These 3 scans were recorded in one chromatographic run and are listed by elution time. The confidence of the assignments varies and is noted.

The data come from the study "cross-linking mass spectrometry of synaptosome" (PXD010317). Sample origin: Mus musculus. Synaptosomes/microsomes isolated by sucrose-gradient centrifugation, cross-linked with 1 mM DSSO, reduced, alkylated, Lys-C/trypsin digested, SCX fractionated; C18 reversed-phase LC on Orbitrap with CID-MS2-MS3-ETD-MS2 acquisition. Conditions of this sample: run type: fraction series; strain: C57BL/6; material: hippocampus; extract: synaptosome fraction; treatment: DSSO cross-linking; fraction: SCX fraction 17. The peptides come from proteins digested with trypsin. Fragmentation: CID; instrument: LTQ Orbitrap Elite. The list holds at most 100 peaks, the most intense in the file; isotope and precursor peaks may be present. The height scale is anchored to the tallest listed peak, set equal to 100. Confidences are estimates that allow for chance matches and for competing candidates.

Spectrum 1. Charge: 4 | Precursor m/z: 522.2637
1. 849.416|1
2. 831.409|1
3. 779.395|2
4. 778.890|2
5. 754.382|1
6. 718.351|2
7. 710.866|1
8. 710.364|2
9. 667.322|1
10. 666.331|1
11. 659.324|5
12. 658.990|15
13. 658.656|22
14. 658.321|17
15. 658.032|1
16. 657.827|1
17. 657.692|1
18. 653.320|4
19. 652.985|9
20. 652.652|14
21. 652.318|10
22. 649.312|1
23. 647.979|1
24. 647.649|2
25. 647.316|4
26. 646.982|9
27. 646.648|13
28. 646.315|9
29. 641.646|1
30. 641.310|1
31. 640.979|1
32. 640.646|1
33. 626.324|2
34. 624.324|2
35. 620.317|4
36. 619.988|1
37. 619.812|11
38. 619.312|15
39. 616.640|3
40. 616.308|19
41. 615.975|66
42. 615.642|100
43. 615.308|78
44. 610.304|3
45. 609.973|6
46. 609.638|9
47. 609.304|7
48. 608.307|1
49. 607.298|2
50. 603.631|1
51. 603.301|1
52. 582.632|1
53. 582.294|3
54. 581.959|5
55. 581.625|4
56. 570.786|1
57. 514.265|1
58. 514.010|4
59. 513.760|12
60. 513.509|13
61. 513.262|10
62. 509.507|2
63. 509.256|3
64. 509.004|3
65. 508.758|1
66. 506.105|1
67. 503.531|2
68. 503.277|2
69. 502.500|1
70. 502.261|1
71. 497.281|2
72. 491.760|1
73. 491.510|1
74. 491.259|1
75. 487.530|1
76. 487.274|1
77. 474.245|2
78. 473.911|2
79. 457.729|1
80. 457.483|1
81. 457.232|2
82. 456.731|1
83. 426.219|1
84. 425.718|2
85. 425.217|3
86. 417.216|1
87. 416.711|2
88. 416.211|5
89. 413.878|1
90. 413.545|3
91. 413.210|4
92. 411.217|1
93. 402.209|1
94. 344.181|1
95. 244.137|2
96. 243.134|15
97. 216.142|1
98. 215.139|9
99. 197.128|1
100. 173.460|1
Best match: none found
Measured neutral mass: 2085.026 Da

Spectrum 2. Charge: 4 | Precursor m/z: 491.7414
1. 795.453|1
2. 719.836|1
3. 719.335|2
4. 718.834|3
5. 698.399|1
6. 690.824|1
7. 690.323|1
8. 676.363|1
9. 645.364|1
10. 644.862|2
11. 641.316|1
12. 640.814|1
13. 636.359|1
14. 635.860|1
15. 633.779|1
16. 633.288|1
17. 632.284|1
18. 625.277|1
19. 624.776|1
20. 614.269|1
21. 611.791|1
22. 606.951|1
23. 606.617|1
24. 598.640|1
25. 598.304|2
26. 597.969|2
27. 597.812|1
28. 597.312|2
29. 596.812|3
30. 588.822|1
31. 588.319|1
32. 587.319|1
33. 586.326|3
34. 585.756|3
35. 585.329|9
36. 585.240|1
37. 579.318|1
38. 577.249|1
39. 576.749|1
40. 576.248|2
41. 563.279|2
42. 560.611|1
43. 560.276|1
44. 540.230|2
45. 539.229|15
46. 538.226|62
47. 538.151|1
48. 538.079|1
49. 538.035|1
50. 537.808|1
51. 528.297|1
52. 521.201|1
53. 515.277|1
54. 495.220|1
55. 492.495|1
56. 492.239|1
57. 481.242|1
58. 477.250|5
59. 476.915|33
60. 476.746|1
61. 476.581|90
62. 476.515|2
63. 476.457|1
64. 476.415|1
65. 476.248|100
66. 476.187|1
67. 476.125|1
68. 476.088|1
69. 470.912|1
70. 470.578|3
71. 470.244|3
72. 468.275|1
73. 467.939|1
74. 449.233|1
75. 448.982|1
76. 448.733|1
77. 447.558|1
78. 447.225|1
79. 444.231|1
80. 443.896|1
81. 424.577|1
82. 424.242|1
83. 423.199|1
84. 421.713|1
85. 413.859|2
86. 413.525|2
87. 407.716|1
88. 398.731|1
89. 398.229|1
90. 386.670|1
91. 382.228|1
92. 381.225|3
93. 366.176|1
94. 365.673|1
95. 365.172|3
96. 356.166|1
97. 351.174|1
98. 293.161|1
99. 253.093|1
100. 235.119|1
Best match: no confident match
Measured neutral mass: 1962.936 Da

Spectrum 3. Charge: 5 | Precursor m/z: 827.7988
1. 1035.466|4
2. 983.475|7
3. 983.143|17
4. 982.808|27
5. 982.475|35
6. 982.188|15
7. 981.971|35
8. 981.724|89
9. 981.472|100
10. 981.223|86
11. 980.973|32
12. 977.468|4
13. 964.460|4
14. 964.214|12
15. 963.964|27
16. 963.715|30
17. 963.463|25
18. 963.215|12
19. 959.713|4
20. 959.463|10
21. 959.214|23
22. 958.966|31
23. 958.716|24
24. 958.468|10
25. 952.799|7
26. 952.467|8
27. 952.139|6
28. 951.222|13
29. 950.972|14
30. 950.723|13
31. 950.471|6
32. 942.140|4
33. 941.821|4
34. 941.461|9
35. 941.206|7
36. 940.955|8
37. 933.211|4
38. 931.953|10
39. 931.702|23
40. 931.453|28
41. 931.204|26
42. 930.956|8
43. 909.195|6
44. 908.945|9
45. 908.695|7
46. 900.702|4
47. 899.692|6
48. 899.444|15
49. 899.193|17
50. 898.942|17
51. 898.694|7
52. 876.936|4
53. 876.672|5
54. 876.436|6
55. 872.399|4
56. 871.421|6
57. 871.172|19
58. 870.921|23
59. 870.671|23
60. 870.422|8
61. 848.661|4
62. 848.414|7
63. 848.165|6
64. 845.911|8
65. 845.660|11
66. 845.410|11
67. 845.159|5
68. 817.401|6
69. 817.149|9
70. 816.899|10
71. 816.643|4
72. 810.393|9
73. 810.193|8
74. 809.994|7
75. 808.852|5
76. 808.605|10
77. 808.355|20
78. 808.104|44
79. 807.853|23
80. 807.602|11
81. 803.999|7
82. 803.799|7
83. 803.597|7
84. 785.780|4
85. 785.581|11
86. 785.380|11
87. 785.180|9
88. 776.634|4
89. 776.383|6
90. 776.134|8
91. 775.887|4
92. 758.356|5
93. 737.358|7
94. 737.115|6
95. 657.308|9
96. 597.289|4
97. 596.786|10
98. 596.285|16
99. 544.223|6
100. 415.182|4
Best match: unassigned
Measured neutral mass: 4133.958 Da